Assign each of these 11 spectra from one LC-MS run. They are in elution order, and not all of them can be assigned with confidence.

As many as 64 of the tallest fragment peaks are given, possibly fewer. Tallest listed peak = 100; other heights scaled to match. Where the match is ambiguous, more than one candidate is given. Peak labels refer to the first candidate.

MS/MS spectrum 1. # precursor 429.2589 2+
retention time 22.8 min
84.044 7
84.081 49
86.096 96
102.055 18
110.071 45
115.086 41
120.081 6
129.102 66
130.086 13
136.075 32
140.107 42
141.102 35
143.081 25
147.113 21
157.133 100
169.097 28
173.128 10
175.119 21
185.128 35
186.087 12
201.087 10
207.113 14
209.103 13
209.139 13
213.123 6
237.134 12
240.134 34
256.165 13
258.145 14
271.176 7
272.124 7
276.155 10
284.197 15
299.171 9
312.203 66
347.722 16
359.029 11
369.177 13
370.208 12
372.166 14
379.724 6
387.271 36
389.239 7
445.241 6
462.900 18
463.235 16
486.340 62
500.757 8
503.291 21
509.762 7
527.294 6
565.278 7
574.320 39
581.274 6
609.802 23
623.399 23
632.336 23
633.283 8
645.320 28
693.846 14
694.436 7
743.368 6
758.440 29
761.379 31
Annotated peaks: imm. L/I 86.096, y1-18 129.102, imm. K-17 84.081, y5 574.320, y6 758.440, y1 147.113, imm. E 102.055, b2 284.197, y2-18 258.145, y1-17 130.086, y2 276.155, y3 389.239, imm. E-18 84.044, y6^2+ 379.724
Best match: VK(+56.03)ANLEK (fair)

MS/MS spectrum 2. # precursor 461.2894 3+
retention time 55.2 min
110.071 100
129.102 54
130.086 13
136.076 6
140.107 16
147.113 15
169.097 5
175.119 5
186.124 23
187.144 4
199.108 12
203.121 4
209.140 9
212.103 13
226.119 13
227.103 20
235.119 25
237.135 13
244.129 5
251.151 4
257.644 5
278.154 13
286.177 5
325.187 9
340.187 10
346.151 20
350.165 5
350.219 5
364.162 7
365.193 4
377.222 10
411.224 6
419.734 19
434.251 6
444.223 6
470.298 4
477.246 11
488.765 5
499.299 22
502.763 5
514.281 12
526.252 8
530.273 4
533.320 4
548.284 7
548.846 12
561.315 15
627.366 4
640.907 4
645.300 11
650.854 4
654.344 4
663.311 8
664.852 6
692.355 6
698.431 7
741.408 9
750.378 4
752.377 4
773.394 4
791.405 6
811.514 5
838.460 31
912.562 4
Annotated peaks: y4 499.299, y9^2+ 548.846, y6 698.431, y1 175.119, b2 286.177, y7 811.514, y8 912.562, y10^2+ 640.907, b3 470.298
Best match: TK(+56.03)K(+56.03)TLAKPNIR (tentative)

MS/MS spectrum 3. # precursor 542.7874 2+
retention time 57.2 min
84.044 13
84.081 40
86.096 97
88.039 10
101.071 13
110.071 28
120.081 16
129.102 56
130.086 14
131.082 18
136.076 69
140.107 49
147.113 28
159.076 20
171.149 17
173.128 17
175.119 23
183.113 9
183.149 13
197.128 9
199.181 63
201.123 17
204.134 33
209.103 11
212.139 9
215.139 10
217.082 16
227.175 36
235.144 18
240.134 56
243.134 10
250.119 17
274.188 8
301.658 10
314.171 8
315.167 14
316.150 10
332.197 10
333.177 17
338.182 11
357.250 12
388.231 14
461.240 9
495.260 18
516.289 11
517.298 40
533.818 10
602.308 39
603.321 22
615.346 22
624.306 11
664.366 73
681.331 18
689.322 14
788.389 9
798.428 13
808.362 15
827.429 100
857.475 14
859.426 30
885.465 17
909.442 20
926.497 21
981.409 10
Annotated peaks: y6 827.429, y5 664.366, imm. Y 136.076, y1-18 129.102, b3-18 240.134, y4 517.298, imm. K-17 84.081, y2 204.134, y1 147.113, y7 926.497, b2 159.076, internal-YFK(+56.03) 495.260, a2 131.082, y3 333.177, imm. F 120.081, y3-18 315.167, y1-17 130.086, imm. E-18 84.044, internal-YFK(+56.03)E 624.306, y3-17 316.150, internal-FK(+56.03)E 461.240
Best match: GTVYFK(+56.03)EGK (good)
From protein: Peptidyl-prolyl cis-trans isomerase FKBP4 (FKBP4, Q02790)
Species: Homo sapiens

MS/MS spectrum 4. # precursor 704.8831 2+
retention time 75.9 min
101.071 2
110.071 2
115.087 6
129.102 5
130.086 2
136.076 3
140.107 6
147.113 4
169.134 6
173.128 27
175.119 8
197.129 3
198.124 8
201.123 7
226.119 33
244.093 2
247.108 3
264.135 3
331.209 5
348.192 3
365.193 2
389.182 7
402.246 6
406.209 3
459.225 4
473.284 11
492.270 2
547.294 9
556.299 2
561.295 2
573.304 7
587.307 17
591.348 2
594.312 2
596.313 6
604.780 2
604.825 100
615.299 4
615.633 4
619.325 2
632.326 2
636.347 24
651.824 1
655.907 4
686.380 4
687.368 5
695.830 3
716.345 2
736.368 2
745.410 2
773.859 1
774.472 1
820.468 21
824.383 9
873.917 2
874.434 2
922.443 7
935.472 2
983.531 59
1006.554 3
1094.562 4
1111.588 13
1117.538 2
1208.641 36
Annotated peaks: y10^2+ 604.825, y8 983.531, y10 1208.641, internal-PQ 226.119, a2 173.128, y6 636.347, y7 820.468, y9 1111.588, y5 473.284, internal-PQ-28 198.124, y1 175.119, internal-PQY 389.182, internal-PQYK(+56.03) 573.304, b2 201.123, y4 402.246, y10-17^2+ 596.313, internal-VP-28 169.134, y3 331.209, y9-17 1094.562, internal-VP 197.129, internal-YK(+56.03) 348.192, imm. Y 136.076, y9^2+ 556.299, internal-PQYK(+56.03)Y 736.368, imm. Q 101.071, y8^2+ 492.270, y6-17 619.325
Best match: TVPQYK(+56.03)YAAGVR (good)
From protein: Polyadenylate-binding protein 1 (PABPC1, P11940)
Species: Homo sapiens

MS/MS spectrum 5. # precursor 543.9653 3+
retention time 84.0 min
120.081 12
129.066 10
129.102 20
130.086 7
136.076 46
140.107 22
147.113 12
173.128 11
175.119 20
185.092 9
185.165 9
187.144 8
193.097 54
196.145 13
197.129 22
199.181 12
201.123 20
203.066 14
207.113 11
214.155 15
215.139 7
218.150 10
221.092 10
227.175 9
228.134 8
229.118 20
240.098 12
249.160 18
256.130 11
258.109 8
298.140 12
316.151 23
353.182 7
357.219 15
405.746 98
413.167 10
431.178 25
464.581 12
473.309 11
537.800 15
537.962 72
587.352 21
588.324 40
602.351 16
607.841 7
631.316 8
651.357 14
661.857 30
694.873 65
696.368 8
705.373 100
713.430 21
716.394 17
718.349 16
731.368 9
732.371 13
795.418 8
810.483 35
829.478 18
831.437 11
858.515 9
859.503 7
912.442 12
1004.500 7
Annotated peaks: precursor-18^3+ 537.962, y12^2+ 694.873, y2-17 201.123, y1-18 129.102, y5 602.351, a2 214.155, y11^2+ 651.357, b8-17 912.442, y1 147.113, y4 473.309, y2 218.150, y1-17 130.086, y10^2+ 607.841
Best match: QISSLRDEVEAK(+56.03)AK (good)
From protein: Kinesin-1 heavy chain (KIF5B, P33176)
Species: Homo sapiens

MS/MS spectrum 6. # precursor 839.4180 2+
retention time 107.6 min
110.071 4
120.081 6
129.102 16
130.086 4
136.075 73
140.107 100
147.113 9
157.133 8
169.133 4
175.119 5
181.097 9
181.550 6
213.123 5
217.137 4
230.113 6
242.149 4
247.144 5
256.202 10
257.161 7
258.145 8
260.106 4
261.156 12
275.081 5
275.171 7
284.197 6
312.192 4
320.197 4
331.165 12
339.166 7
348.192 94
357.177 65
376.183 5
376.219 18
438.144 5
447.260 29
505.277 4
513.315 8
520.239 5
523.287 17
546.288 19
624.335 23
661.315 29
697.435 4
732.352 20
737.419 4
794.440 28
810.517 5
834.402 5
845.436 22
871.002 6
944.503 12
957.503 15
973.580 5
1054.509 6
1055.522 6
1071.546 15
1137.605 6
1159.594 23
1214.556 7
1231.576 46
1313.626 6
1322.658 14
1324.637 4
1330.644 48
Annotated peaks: b2 348.192, imm. Y 136.075, y11 1330.644, y10 1231.576, b3 447.260, y7 794.440, y5 624.335, y3 376.219, y4 523.287, y1-18 129.102, y9 1071.546, y8 957.503, b2-17 331.165, internal-K(+56.03)V-28 256.202, y1 147.113, y2-17 258.145, y2 275.171, y10-17 1214.556, y2-18 257.161, b8 isotope 1055.522, internal-K(+56.03)V 284.197, y11-17 1313.626, imm. F 120.081, internal-TQ 230.113, b8 1054.509, internal-C(+57.02)NY 438.144, internal-C(+57.02)N 275.081, y6 737.419, y1-17 130.086, a2 320.197, y4-18 505.277, internal-VC(+57.02) 260.106
Best match: YK(+56.03)VC(+57.02)NYGLTFTQK (good)
From protein: Non-selective voltage-gated ion channel VDAC3 (VDAC3, Q9Y277)
Species: Homo sapiens

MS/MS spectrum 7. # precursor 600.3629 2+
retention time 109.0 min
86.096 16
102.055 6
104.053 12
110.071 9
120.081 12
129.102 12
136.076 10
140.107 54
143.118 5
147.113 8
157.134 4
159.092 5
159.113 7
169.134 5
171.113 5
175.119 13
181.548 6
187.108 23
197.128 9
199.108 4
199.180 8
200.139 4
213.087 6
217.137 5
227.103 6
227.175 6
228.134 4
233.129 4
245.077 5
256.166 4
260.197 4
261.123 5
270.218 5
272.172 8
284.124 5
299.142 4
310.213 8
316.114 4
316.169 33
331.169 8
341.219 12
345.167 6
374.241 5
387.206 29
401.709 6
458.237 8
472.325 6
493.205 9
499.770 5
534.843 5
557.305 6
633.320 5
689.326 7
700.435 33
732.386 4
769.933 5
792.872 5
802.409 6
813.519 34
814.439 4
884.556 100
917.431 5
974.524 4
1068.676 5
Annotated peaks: y7 884.556, y6 813.519, y5 700.435, b2 316.169, b3 387.206, imm. L/I 86.096, y1 175.119, imm. M 104.053, imm. E 102.055, y3 472.325, y8 1068.676, y8^2+ 534.843, internal-K(+56.03)A 256.166, b2-17 299.142
Best match: MK(+56.03)AIVEK(+56.03)LR (good)
From protein: X-ray repair cross-complementing protein 6 (XRCC6, P12956)
Species: Homo sapiens

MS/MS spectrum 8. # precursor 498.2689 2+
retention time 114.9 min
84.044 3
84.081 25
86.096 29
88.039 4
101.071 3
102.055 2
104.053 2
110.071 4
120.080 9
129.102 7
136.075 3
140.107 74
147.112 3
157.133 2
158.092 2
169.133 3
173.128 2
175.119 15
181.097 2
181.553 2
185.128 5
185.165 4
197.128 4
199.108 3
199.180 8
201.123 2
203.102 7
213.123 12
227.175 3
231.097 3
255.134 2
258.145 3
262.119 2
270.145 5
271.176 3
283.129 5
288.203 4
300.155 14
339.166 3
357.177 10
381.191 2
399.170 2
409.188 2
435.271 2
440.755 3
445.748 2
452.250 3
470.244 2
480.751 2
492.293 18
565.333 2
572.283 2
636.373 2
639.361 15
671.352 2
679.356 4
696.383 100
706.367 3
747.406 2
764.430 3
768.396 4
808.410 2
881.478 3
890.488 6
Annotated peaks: y6 696.383, imm. L/I 86.096, y4 492.293, y5 639.361, y1 175.119, b2 300.155, b3 357.177, imm. F 120.080, b2-17 283.129, a1 88.039, y2 288.203, y6-17 679.356, y2-17 271.176, y7^2+ 440.755, b3-18 339.166, y3 435.271, internal-GFG 262.119, internal-GFGF 409.188, y1-17 158.092
Best match: DK(+56.03)GFGFIR (good)
From protein: Non-POU domain-containing octamer-binding protein (NONO, Q15233)
Species: Homo sapiens

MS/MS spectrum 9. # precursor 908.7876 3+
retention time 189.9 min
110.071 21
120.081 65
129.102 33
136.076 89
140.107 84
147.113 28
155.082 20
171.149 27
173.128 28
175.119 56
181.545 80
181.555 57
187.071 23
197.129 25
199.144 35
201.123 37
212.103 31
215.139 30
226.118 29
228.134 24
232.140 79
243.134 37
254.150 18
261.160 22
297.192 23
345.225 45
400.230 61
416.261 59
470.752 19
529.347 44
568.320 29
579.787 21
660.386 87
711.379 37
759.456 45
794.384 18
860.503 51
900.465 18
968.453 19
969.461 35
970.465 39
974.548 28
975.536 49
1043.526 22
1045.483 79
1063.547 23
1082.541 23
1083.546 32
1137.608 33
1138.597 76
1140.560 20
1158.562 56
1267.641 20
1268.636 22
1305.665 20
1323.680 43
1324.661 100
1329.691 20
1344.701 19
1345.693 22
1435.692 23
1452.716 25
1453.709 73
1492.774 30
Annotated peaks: y12 1324.661, imm. Y 136.076, y6 660.386, y2 232.140, b10 1045.483, y10 1138.597, y13 1453.709, y4 416.261, b11 1158.562, y1 175.119, y8 860.503, y9 975.536, y7 759.456, y3 345.225, y5 529.347, internal-EI 243.134, internal-TV 201.123, b2 199.144, internal-EI-28 215.139, internal-TV-28 173.128, a2 171.149, y13-18 1435.692, internal-EG 187.071, y11 isotope 1268.636, b11-18 1140.560, y11 1267.641
Best match: VVAQSTNSEEIIEGEYN(+0.98)TVMLAIGR (good); or VVAQSTNSEEIIEGEYNTVMLAIGR with an M+1 precursor (speculative)
Deamidation and a 13C precursor both add about 1 Da.
From protein: Thioredoxin reductase 1, cytoplasmic (TXNRD1, Q16881)
Species: Homo sapiens

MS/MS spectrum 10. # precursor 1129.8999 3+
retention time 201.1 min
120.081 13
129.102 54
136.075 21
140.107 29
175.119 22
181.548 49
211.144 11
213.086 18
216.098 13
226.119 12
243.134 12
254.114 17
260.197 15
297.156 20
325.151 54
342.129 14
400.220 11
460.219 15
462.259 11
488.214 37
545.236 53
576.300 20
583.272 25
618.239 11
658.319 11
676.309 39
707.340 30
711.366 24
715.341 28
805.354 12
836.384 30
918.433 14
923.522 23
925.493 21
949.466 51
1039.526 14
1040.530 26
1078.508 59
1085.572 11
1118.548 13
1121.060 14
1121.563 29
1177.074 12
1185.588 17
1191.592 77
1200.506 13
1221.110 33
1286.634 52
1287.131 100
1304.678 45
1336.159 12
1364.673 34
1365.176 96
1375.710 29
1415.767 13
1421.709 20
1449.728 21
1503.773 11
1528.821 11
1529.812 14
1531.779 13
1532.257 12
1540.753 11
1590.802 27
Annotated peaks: y10 1191.592, y9 1078.508, y1-18 129.102, y8 949.466, y11 1304.678, internal-LEMN 488.214, y6 707.340, y7 836.384, y12 1375.710, y14 1590.802, y5 576.300, y2 260.197, internal-PDE 342.129, y20-17^2+ 1118.548, imm. F 120.081, b13 1540.753, internal-ISQA 400.220, y4 462.259, y13 1503.773, internal-PDEFE 618.239
Best match: IVK(+57.02)PNGEKPDEFESGISQALLELEMNSDLK (speculative); or IVKPNGEK(+57.02)PDEFESGISQALLELEMNSDLK (speculative)
The doubt is over which residue is modified.

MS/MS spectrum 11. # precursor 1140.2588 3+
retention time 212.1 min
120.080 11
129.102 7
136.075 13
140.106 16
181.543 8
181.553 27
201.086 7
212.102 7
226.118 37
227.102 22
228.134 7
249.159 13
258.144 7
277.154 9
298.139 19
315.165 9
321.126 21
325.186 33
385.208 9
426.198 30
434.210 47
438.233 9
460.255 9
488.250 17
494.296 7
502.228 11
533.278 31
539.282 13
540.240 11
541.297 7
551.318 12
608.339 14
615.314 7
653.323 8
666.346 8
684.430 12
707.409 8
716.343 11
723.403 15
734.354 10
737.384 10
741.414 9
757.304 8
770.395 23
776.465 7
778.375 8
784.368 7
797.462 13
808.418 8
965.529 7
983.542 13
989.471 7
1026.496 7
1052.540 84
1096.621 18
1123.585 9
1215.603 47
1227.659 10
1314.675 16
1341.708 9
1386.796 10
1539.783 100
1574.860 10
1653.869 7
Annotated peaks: y13 1539.783, y9 1052.540, y10 1215.603, internal-PQ 226.118, internal-PQV 325.186, internal-PEAQ 426.198, y13^2+ 770.395, internal-PE 227.102, internal-PEA 298.139, b10 1096.621, internal-PQVY 488.250, y11 1314.675, b7-18 723.403, internal-LY-28 249.159, imm. Y 136.075, internal-PEAQL 539.282, b9 983.542, y4 551.318, internal-PFAAD 502.228, imm. F 120.080, y6 737.384, b11 1227.659, internal-AEK(+56.03) 385.208, b12 1341.708, y3 438.233, internal-LY 277.154, b7 741.414, y5 666.346, y7 808.418, b9-18 965.529, y2-17 258.144, b3 228.134, internal-AE 201.086, a2 129.102, internal-PFAADL 615.314, internal-NP 212.102, b5 541.297
Best match: GVAEK(+56.03)TVLELMNPEAQLPQVYPFAADLYQK (good)
From protein: Ras GTPase-activating-like protein IQGAP1 (IQGAP1, P46940)
Species: Homo sapiens

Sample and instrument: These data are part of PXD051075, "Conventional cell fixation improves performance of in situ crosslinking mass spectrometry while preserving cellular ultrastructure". Species in the dataset: Escherichia coli and Homo sapiens. The study tests whether pre-fixing cells with 4% formaldehyde, optionally followed by Triton X-100 permeabilization, preserves cell structure and improves in situ protein labeling and crosslinking for crosslinking mass spectrometry. These runs are monovalent NHS-ester labeling experiments in A549 lung carcinoma cells, comparing live cells with formaldehyde-fixed and fixed plus permeabilized cells, to measure the percent of the proteome labeled. The sample: strain: A549; material: cells; treatment: no fixation; dose: 1 mM labeling reagent; time: 30 min labeling; medium: Ham's F-12K with 10% FBS. The protein sample was treated with trypsin for digestion. Tandem mass spectra were obtained on Orbitrap Eclipse by means of HCD fragmentation.